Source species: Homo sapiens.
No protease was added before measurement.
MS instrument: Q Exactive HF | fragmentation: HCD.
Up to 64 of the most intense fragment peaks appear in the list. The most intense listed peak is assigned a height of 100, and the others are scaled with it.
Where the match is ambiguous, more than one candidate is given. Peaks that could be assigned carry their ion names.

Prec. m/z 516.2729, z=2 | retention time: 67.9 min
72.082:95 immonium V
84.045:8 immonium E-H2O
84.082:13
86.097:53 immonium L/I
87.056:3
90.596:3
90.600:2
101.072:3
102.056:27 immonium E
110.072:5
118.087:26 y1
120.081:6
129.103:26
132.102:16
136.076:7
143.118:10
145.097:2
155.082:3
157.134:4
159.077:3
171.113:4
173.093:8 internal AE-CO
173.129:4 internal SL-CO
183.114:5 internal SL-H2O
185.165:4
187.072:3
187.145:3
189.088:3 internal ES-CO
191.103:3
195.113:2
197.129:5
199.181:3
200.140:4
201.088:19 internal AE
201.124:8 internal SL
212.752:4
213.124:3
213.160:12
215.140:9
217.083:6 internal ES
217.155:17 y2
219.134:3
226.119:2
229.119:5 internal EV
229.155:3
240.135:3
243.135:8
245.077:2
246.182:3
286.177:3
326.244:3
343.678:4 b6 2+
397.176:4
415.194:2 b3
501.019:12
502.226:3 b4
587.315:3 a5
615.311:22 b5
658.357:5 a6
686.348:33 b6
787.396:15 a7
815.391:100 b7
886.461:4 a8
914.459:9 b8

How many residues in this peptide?
The peptide has 9 residues.

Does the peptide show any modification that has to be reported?
No, there is none to report.

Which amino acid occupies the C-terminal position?
V, that is, valine.

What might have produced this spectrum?
1. REESLAEVV - 0.99